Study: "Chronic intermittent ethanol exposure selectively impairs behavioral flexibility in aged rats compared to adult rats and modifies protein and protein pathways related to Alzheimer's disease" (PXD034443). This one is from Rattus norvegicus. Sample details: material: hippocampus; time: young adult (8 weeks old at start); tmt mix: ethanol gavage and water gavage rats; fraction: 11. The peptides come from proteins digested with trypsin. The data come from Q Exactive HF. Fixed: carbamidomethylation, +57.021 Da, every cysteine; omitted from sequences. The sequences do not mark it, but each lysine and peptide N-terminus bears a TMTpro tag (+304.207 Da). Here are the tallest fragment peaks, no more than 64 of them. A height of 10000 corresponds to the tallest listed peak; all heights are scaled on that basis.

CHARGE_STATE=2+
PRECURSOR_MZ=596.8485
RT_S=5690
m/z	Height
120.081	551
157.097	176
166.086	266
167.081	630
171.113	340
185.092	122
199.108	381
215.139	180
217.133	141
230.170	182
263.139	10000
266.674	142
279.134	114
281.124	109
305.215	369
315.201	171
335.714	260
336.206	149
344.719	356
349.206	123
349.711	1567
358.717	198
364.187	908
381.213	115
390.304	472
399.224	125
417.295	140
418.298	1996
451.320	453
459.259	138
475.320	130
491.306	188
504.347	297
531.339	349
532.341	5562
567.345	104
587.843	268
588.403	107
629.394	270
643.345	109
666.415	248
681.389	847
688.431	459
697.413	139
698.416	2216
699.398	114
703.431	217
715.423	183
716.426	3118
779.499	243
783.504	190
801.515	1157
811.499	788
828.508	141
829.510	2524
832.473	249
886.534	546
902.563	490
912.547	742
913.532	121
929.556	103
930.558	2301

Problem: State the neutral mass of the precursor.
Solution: Subtract 1.00728 from the m/z and multiply the result by 2: 1191.682 Da.

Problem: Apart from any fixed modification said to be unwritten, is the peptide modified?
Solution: Modifications to report: none.

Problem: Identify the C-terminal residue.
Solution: Phenylalanine, i.e. F.

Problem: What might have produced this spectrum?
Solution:
- LNPSLTPF - 99%

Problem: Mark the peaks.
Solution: y2 at 263.139; b2 at 532.341; b4 at 716.426; b5 at 829.510; b6 at 930.558; b4-H2O at 698.416; b1 at 418.298; a5 at 801.515; y3 at 364.187; b5-H2O at 811.499; b6-H2O at 912.547; internal PS-H2O at 167.081; immonium F at 120.081; a6 at 902.563; a1 at 390.304; a4 at 688.431; internal TP at 199.108; tag ion at 305.215; internal TP-CO at 171.113; a2 at 504.347; b3 at 629.394; parent-H2O++ at 587.843; y1 at 166.086; internal LT at 215.139; internal PS-CO at 157.097; y4-H2O at 459.259; internal PSLT at 399.224; internal PS at 185.092; b6-NH3 at 913.532; b4-NH3 at 699.398; y6-H2O at 643.345

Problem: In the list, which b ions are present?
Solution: b1, b2, b3, b4, b5 and b6.

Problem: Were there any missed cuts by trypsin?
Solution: No.

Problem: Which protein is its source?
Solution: Carbonic anhydrase 4 (Ca4, P48284), residues 62 to 69; it is shared, with other genes numbering 1.